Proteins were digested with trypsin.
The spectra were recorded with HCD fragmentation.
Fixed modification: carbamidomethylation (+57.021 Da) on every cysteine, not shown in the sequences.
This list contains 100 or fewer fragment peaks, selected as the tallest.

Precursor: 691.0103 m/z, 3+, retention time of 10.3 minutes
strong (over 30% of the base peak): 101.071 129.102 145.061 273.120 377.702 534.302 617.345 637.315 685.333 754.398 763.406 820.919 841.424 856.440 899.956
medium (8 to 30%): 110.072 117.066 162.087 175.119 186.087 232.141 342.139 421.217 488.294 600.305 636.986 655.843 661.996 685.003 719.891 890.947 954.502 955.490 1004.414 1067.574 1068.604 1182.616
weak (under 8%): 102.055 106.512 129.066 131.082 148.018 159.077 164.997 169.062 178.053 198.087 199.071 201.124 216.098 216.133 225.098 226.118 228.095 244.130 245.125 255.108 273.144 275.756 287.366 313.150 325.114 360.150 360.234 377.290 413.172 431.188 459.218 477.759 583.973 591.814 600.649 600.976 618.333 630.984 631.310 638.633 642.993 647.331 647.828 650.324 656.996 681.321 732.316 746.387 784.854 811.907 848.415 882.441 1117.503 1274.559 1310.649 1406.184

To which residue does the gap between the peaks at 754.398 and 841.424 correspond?
A residue mass of 87.032, that of serine (S), matches the observed gap of 87.026.

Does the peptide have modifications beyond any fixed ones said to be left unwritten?
Modifications to report: none.

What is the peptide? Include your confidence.
SGQSADSKQDLLSHEQKGR (confident, 99%)

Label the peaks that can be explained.
m/z 101.071: immonium Q
m/z 102.055: immonium E
m/z 110.072: immonium H
m/z 117.066: a2+
m/z 131.082: int(SA-CO)
m/z 145.061: b2+
m/z 159.077: int(SA)
m/z 175.119: y1+
m/z 186.087: int(GQ)
m/z 198.087: int(QS-H2O)
m/z 201.124: int(LS)
m/z 216.098: int(QS)
m/z 216.133: int(SK)
m/z 225.098: int(SH)
m/z 232.141: y2+
m/z 245.125: a3+
m/z 255.108: b3-H2O+
m/z 273.120: b3+
m/z 342.139: b4-H2O+
m/z 360.150: b4+
m/z 360.234: y3+
m/z 377.702: y6++
m/z 413.172: b5-H2O+
m/z 421.217: y7++
m/z 431.188: b5+
m/z 459.218: int(DSKQ)
m/z 477.759: y8++
m/z 488.294: y4+
m/z 534.302: y9++
m/z 591.814: y10++
m/z 600.305: y5-NH3+
m/z 642.993: y17+++
m/z 647.331: y11-NH3++
m/z 647.828: y11-NH3++ 13C
m/z 655.843: y11++
m/z 661.996: y18+++
m/z 685.003: precursor-H2O+++
m/z 685.333: precursor-NH3+++
m/z 719.891: y12++
m/z 754.398: y6+
m/z 763.406: y13++
m/z 811.907: y14-H2O++
m/z 820.919: y14++
m/z 841.424: y7+
m/z 856.440: y15++
m/z 890.947: y16-H2O++
m/z 899.956: y16++
m/z 954.502: y8+
m/z 1004.414: b10+
m/z 1117.503: b11+
m/z 1182.616: y10+